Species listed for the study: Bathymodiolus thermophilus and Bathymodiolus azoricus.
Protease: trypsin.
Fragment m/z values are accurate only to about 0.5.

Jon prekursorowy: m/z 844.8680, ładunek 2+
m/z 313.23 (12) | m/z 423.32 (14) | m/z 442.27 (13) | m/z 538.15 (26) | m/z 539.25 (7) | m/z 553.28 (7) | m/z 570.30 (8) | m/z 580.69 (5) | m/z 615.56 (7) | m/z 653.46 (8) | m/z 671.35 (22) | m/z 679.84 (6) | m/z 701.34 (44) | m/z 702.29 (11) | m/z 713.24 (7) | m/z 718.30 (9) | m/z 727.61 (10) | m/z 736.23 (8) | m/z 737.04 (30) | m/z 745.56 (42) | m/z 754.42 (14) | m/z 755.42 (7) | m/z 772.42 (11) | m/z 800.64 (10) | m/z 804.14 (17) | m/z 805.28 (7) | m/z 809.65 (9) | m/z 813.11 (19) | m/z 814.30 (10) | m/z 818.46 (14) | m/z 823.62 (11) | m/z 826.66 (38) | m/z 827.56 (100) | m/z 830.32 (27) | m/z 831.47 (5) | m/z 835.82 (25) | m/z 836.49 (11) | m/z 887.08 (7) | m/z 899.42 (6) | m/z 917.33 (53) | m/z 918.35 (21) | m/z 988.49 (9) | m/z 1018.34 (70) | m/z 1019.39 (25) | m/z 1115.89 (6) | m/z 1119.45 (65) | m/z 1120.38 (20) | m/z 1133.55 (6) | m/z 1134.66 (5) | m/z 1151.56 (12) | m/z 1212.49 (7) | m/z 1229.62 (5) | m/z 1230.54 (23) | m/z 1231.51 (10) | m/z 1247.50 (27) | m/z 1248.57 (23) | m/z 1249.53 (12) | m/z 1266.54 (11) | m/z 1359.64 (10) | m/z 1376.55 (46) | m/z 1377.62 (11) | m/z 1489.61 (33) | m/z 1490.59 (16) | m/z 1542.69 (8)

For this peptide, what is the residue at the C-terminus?
K, lysine.

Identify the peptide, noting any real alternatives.
AQLEQTTSEYDM(+15.99)EK [0.99]

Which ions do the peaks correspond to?
mz,ion
423.32,y3
538.15,y4
701.34,y5
830.32,y6
917.33,y7
1018.34,y8
1119.45,y9
1247.50,y10
1376.55,y11
1489.61,y12
745.56,y12++
809.65,y13++
313.23,b3
442.27,b4
570.30,b5
671.35,b6
772.42,b7
988.49,b9
1151.56,b10
1266.54,b11
1542.69,b13
899.42,y7-H2O
1229.62,y10-H2O
1230.54,y10-NH3
679.84,y11-H2O++
736.23,y12-H2O++
553.28,b5-NH3
653.46,b6-H2O
754.42,b7-H2O
1133.55,b10-H2O
835.82,prec-H2O++
539.25,y4 isotope
702.29,y5 isotope
918.35,y7 isotope
1019.39,y8 isotope
1120.38,y9 isotope
1134.66,b10-H2O isotope
1231.51,y10-NH3 isotope
1377.62,y11 isotope
1490.59,y12 isotope

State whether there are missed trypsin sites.
None were missed.

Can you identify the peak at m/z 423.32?
m/z 423.32 is assigned as y3, that is, the last 3 residues (MEK), charge 1+.

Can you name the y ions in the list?
y3, y4, y5, y6, y7, y8, y9, y10, y11, y12 and y13.

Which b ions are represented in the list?
b3, b4, b5, b6, b7, b9, b10, b11 and b13.